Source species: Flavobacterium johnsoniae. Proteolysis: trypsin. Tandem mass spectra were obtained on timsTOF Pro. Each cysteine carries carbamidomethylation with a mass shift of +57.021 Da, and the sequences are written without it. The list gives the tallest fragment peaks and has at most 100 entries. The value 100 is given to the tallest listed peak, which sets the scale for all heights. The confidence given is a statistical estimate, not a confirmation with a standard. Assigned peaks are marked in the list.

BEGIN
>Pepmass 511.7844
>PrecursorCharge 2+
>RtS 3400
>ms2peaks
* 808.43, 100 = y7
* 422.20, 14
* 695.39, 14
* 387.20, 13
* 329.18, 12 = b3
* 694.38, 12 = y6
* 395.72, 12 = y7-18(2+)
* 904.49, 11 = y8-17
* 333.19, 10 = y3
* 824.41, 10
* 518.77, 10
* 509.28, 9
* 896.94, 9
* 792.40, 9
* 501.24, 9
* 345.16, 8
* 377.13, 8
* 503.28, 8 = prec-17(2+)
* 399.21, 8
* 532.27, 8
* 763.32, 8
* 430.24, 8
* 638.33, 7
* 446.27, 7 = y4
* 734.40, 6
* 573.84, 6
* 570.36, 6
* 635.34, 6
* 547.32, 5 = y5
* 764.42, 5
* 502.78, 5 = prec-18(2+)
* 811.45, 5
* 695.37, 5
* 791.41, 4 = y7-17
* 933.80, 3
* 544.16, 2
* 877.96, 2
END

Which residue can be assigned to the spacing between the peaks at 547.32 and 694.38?
Gap: 147.06 | Match: phenylalanine (F) | Residue mass: 147.07

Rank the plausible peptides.
TLNFTLTGR - confident

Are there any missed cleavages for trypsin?
None.

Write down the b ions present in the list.
b3.

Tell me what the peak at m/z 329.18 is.
The peak at m/z 329.18 is assigned to b3, which represents the first 3 residues (TLN), charge 1+.

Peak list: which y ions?
y3, y4, y5, y6 and y7.